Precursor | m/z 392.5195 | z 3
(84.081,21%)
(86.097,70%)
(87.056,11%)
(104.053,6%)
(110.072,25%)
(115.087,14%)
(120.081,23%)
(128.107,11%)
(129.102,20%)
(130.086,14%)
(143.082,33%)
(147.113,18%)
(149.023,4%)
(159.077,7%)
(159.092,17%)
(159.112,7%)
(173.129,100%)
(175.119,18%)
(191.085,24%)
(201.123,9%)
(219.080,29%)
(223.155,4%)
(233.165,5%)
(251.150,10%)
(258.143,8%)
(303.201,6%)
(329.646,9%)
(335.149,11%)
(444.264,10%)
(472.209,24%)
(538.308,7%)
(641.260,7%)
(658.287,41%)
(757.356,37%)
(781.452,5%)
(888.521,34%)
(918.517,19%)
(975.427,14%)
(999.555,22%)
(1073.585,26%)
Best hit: SISMVWHC[+57.0215]R
Reliability: 0.99
Theoretical neutral mass: 1174.5376 Da; Source protein: COX assembly mitochondrial protein (NEMVEDRAFT_v1g67120, A7RQG2); Position in protein: 37-45; Taxon: Nematostella vectensis
Peak annotations: 175.119: y1; 335.149: y2; 472.209: y3; 658.287: y4; 329.646: y4^2+; 757.356: y5; 975.427: y7; 201.123: b2; 641.260: y4-17; 173.129: a2; 191.085: int. SM-28; 219.080: int. SM; 86.097: immonium L/I; 104.053: immonium M; 110.072: immonium H; 159.092: immonium W

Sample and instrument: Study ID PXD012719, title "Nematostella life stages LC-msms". The material is from Nematostella vectensis. enzyme=trypsin. Spectra were acquired on Q Exactive. Fragments with a clear isotope pattern were recalculated as singly charged ions.